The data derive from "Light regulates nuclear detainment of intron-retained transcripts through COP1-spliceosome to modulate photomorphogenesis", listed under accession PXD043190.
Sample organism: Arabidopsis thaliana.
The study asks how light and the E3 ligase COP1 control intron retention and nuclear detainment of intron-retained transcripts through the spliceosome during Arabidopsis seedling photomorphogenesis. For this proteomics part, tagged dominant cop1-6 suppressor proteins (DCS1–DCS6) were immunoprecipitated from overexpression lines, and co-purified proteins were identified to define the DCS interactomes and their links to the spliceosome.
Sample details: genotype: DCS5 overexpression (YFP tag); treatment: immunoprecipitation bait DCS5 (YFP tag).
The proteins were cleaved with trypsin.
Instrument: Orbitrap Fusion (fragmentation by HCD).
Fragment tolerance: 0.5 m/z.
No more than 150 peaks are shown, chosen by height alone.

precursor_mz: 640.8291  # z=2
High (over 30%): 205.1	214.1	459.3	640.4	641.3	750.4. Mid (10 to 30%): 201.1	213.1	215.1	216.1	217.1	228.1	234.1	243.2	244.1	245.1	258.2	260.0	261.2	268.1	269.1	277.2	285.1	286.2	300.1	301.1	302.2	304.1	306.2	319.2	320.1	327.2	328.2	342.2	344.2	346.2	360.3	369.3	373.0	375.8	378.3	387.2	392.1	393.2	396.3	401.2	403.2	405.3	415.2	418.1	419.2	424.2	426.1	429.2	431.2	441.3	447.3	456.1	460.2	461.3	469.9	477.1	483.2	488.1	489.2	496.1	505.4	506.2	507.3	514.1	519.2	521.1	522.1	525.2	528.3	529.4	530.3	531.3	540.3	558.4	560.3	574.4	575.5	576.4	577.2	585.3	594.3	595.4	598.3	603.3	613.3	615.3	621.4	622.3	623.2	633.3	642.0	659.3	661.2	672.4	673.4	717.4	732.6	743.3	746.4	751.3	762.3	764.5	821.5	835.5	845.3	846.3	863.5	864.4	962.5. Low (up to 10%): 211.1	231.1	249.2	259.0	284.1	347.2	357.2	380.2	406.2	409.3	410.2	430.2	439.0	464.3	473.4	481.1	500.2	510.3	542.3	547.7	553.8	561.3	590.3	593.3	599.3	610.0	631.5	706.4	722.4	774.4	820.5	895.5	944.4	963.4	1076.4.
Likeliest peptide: FGVTPTFLVNAD - 0.99
PTMs: none
Elemental formula: C60H89N13O18
Calculated mass: 1279.6449 Da
Mass error: -0.9 ppm
Explained intensity: 13%
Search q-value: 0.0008
Specificity: one end was not made by the enzyme
Fragment matches:
y2 or b2: 205.1
y3-H2O: 301.1
b3: 304.1
y3: 319.2
b4-H2O: 387.2
b4: 405.3
y4: 418.1
y5: 531.3
b6-H2O: 585.3
b6: 603.3
b7: 750.4
b8: 863.5
b9: 962.5
b9 iso1: 963.4